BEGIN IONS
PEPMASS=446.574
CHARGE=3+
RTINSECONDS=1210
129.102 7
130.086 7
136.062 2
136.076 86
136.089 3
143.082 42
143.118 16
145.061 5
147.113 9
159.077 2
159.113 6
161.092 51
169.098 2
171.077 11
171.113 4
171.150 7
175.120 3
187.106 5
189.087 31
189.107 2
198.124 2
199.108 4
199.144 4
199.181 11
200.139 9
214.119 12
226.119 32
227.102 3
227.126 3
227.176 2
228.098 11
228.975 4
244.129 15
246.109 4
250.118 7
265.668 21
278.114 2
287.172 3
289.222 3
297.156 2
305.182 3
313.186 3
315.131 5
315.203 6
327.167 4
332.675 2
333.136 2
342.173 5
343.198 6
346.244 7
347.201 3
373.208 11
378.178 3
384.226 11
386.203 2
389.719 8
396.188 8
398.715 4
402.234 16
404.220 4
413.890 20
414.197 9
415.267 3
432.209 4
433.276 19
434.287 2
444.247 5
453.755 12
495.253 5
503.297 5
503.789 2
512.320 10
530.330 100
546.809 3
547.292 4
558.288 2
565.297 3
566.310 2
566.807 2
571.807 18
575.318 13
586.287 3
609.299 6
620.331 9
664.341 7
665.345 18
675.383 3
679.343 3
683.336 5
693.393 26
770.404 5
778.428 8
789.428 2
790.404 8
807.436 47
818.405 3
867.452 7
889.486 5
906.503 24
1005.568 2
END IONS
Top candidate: STGSVVNYPSGK(+14.02)K (prob. 0.90)
Explained intensity: 68%
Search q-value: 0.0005
Observed mass: 1336.700 Da
Fragment matches:
  147.113 y1+
  289.222 y2+
  346.244 y3+
  433.276 y4+
  530.330 y5+
  265.668 y5++
  693.393 y6+
  347.201 y6++
  807.436 y7+
  404.220 y7++
  906.503 y8+
  453.755 y8++
  1005.568 y9+
  546.809 y10++
  575.318 y11++
  189.087 b2+
  246.109 b3+
  333.136 b4+
  432.209 b5+
  129.102 y1-H2O+
  130.086 y1-NH3+
  415.267 y4-H2O+
  512.320 y5-H2O+
  675.383 y6-H2O+
  789.428 y7-H2O+
  790.404 y7-NH3+
  566.310 y11-H2O++
  566.807 y11-NH3++
  171.077 b2-H2O+
  228.098 b3-H2O+
  315.131 b4-H2O+
  414.197 b5-H2O+
  161.092 a2+
  145.061 int(GS)
  159.077 int(TG)
  159.113 int(SV-CO)
  169.098 int(SV-H2O)
  171.150 int(VV-CO)
  187.106 int(SV)
  199.144 int(VV)
  200.139 int(GK(+14.02))
  214.119 int(VN)
  226.119 int(GSV-H2O)
  244.129 int(GSV)
  250.118 int(NY-CO)
  278.114 int(NY)
  287.172 int(SGK(+14.02))
  313.186 int(VVN)
  343.198 int(GSVV)
  384.226 int(PSGK(+14.02))
  136.076 Imm-Y

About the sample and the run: Protease used: trypsin. MS2 spectra: HCD, acquired on Orbitrap Exploris 480.